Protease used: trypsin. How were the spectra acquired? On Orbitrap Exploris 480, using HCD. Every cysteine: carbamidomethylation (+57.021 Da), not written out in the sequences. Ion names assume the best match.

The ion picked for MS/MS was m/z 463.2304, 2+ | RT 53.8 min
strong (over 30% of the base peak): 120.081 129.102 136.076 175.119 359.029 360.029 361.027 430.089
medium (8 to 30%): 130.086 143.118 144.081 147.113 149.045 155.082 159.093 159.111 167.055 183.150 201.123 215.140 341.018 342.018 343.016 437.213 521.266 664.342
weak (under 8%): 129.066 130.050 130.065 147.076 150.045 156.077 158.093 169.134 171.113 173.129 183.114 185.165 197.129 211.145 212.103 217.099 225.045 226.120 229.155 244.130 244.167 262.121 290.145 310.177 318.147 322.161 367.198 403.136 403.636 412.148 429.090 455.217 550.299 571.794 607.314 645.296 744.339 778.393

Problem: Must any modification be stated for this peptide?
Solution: Negative.

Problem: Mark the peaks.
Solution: y(1) 175.119, y(2) 290.145, y(3) 437.213, y(4) 550.299, y(5) 664.342, y(6) 778.393, b(2) 262.121, y(1)-NH3 158.093, imm(F) 120.081

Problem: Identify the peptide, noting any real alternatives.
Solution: FNNLFDR (almost certain, 99%)

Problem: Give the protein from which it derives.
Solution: Uncharacterized protein (SEUCBS140593_001107, A0ABP0AVD2, Sporothrix eucalyptigena), residues 1033 to 1039 (not unique: other genes encoding it, 1).

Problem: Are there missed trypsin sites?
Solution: No, none.